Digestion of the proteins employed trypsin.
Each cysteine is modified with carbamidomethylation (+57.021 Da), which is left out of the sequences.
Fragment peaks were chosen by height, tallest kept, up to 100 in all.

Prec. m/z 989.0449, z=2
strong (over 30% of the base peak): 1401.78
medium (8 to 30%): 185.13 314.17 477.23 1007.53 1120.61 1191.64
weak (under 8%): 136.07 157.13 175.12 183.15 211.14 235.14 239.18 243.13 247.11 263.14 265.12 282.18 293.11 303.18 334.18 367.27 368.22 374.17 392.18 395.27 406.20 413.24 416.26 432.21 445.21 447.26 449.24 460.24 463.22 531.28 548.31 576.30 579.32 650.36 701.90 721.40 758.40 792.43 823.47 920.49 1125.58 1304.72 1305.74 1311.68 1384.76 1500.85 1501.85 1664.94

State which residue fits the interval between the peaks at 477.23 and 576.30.
The observed gap, 99.07, agrees with the residue mass of valine (V), 99.07.

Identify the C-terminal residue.
Arginine (R).

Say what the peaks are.
m/z 175.12: y1
m/z 303.18: y2
m/z 416.26: y3
m/z 579.32: y4
m/z 650.36: y5
m/z 721.40: y6
m/z 792.43: y7
m/z 920.49: y8
m/z 1007.53: y9
m/z 1120.61: y10
m/z 1191.64: y11
m/z 1304.72: y12
m/z 1401.78: y13
m/z 1500.85: y14
m/z 185.13: b2
m/z 314.17: b3
m/z 477.23: b4
m/z 576.30: b5
m/z 1384.76: y13-NH3
m/z 157.13: a2
m/z 449.24: a4
m/z 548.31: a5
m/z 183.15: PL-CO internal
m/z 211.14: PL internal
m/z 235.14: YV-CO internal
m/z 243.13: LE internal
m/z 263.14: YV internal
m/z 265.12: EY-CO internal
m/z 282.18: PLA internal
m/z 293.11: EY internal
m/z 374.17: EYV-H2O internal
m/z 392.18: EYV internal
m/z 395.27: PLAI internal
m/z 406.20: LEY internal
m/z 136.07: Imm-Y
m/z 1501.85: y14+i

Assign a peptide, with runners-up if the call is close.
- ALEYVPLAISQAAAYIQR (confidence 99%)

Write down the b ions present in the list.
b2, b3, b4 and b5.

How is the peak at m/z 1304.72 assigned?
That's y12 at m/z 1304.72, in other words the last 12 residues (LAISQAAAYIQR), charge 1+.

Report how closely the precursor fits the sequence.
The calculated m/z comes out at 989.0438, for an error of +1.1 ppm.